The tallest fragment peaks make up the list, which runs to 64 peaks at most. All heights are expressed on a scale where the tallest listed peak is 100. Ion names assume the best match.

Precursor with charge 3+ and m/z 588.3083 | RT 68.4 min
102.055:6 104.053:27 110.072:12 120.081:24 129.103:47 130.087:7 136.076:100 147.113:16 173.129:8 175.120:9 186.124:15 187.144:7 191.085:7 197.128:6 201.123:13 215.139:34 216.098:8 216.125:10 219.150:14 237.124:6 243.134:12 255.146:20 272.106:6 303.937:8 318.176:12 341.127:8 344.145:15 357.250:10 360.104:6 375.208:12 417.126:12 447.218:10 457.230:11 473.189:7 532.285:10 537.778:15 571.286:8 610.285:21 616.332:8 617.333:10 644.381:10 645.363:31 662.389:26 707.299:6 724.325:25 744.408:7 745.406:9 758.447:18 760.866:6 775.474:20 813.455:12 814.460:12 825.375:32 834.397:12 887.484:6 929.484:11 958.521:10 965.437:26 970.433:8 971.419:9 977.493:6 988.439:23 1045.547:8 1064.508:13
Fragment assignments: {"y1 +K": 147.113, "y3 +NG": 318.176, "y4 +E": 447.218, "y5 +Y": 610.285, "y6 +N": 724.325, "y7 +T": 825.375, "y8 +Y": 988.439, "b2 +GK": 186.124, "b6": 662.389, "b7 +I": 775.474, "y1-H2O": 129.103, "y1-NH3": 130.087, "y6-NH3": 707.299, "y8-H2O": 970.433, "y8-NH3": 971.419, "b6-H2O": 644.381, "b6-NH3": 645.363, "b7-NH3": 758.447, "VT-CO internal": 173.129, "TL-CO internal": 187.144, "TL-H2O internal": 197.128, "VT internal": 201.123, "TL internal": 215.139, "TN internal": 216.098, "imm E": 102.055, "imm Y": 136.076}
Top candidate: GKYVTLIYTNYENGK
Confidence in the match: 99%
Modifications: none; Monoisotopic mass: 1761.8938 Da; Precursor mass error: +5.3 ppm; Matched intensity: 55%; Cleavages seen: 9 of 14; Precursor neutral mass: 1761.903 Da; Stretches of unproven order: G1-K2, Y3-L6, N13-G14

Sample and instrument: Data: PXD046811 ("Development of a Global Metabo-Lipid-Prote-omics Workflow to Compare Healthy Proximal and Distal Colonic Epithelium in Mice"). Organism of origin: Mus musculus. Conditions of this sample: genotype: wild type; health: healthy. Proteolysis was carried out with trypsin. Acquired on Q Exactive HF-X with HCD.